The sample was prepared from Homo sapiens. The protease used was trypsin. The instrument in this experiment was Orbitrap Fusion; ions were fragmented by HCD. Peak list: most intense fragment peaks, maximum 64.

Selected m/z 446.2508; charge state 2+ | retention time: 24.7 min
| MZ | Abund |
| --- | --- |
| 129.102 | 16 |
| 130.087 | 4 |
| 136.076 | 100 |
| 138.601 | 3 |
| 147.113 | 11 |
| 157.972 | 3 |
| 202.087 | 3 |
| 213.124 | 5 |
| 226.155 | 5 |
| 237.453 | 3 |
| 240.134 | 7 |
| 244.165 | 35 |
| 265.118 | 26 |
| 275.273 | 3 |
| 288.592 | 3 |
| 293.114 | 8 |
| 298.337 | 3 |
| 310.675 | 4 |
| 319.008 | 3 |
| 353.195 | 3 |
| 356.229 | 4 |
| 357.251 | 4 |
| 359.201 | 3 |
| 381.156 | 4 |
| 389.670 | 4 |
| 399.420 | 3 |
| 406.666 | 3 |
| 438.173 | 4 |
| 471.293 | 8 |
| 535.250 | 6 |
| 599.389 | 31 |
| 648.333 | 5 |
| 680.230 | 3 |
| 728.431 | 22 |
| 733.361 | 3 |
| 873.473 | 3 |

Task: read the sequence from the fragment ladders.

For precursor m/z 446.2508 and charge 2+: neutral mass 890.487 Da.

y ions in order from the C-terminus, measured from water plus a proton (19.018):
y1 147.113: +128.095 = K
y2 244.165: +97.052 = P
y3 357.251: +113.086 = L/I
y4 471.293: +114.042 = N
y5 599.389: +128.096 = K
y6 728.431: +129.042 = E
Final y -> MH+: 163.06 = Y

b series from the N-terminal end, starting value H+ (1.007):
b2 293.114: +292.107 = a gap that may be E + Y (this step gives no order)
b4 535.250: +242.136 = a gap that may be E + L/I, or K + N (this step gives no order)
b5 648.333: +113.083 = L/I
Beyond the last b ion, up to the whole peptide (MH+, less water): 225.15 = a gap that may be K + P (this step gives no order)

The matching peptide is YEKNLPK; 890.486 Da is its calculated mass. Caveat: nothing in these steps tells L from I.

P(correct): 0.99
Fragment assignments:
- y1-H2O, 129.102
- y1-NH3, 130.087
- immonium Y, 136.076
- y1, 147.113
- y2-H2O, 226.155
- y2, 244.165
- a2, 265.118
- b2, 293.114
- internal KNL, 356.229
- y3, 357.251
- y4, 471.293
- b4, 535.250
- y5, 599.389
- b5, 648.333
- y6, 728.431